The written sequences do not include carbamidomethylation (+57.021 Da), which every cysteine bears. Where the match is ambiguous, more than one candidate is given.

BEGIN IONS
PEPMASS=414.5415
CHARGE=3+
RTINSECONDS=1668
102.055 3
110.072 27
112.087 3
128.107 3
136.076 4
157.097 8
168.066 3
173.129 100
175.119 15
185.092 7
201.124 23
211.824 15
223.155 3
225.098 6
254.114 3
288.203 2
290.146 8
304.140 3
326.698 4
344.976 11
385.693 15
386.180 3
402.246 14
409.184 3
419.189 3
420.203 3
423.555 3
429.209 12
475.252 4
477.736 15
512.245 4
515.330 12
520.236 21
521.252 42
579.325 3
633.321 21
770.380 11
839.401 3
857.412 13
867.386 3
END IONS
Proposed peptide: SLSPSHLTEDR
ID confidence: 99%
PTMs: none
Chemical formula: C51H84N16O20
Monoisotopic mass: 1240.6048 Da
Mass error: -1.7 ppm
Matched intensity: 80%
Backbone bonds with an ion: 9 of 10
From protein: Zinc finger CCCH domain-containing protein 13 (ZC3H13, Q5T200)
Residues: 875-885
Organism: Homo sapiens
Annotated peaks:
y1+ +R: 175.119
y2+ +D: 290.146
y3+ +E: 419.189
y4+ +T: 520.236
y5+ +L: 633.321
y6+ +H: 770.380
y6++: 385.693
y7+ +S: 857.412
y7++: 429.209
y8++ +P: 477.736
y9++ +S: 521.252
b2+ +SL: 201.124
y7-H2O+: 839.401
y7-H2O++: 420.203
y9-H2O++: 512.245
a2+: 173.129
int(SP-CO): 157.097
int(SP): 185.092
int(SH): 225.098
int(SPSH): 409.184
imm. E: 102.055
imm. H: 110.072
imm. R-NH3: 112.087

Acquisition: The sample originates from Homo sapiens. Sample conditions: strain: U2OS; material: cells; extract: SUMO-modified peptides enriched; method: Q Exactive HF, fractionated; fraction: fraction 1. Cleaved with trypsin. Fragmentation by HCD.